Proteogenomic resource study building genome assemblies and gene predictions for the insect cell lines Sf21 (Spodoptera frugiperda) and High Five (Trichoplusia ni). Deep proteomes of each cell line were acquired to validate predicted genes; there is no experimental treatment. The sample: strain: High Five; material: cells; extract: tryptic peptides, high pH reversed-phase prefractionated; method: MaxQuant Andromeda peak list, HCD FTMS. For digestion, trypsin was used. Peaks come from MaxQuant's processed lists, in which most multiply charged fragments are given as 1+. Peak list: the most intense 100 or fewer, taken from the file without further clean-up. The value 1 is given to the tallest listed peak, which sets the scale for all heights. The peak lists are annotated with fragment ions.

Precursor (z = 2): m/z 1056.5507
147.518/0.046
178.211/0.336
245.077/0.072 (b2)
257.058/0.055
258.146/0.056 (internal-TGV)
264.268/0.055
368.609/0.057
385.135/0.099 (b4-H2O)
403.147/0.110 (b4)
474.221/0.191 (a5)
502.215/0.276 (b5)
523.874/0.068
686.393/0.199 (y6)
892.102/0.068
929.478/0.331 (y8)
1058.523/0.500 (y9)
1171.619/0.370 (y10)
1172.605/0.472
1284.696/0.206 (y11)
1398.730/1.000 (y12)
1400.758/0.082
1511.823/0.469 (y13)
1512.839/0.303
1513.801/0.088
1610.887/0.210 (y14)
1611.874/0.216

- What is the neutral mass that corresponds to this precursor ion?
  Neutral mass = 2 × (m/z − 1.00728) = 2111.087 Da.

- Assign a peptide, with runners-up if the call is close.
  DETGVVINIIENEGNNIIR, high

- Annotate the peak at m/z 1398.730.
  The ion observed at m/z 1398.730 is y12. It represents the last 12 residues (NIIENEGNNIIR), charge 1+.